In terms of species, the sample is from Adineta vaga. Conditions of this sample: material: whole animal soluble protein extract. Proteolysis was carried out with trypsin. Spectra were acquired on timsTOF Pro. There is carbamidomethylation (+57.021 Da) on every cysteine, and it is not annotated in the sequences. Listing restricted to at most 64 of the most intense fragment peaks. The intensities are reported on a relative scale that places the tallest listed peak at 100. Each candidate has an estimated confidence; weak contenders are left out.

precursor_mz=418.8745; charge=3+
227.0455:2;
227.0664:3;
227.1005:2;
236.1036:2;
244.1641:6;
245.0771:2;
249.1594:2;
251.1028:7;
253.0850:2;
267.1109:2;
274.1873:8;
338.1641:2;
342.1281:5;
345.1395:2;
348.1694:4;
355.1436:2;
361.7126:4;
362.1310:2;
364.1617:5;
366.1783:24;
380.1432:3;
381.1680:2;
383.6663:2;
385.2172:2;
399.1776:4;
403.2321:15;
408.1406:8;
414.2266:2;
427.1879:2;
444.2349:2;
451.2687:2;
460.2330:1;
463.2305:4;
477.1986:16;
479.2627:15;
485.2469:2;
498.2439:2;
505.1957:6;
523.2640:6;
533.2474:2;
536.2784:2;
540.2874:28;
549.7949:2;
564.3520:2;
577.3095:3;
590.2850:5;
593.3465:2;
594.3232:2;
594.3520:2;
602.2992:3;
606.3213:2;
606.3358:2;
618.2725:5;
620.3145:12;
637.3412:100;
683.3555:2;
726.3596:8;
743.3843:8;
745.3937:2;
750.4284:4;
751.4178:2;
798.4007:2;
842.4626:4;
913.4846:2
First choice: PEDYIPHEVR 99%
PTMs: none | Theoretical neutral mass: 1253.6041 Da | Error: -1.9 ppm | Explained intensity: 68% | Backbone bonds with an ion: 7 of 9 | Measured neutral mass: 1253.602 Da | Order not fixed by the main ion series: P1-E2, V9-R10
Assigned peaks: y(2) = 274.19, y(3) = 403.23, y(4) = 540.29, y(5) = 637.34, y(6) = 750.43, y(7) = 913.48, b(2) = 227.10, b(3) = 342.13, b(4) = 505.20, b(5) = 618.27, y(3)-H2O = 385.22, y(4)-NH3 = 523.26, y(5)-NH3 = 620.31, a(4) = 477.20, a(5) = 590.29, int. ED-H2O = 227.07, int. ED = 245.08, int. HE = 267.11, int. PHE = 364.16, int. HEV = 366.18, int. EDY = 408.14, int. PHEV = 463.23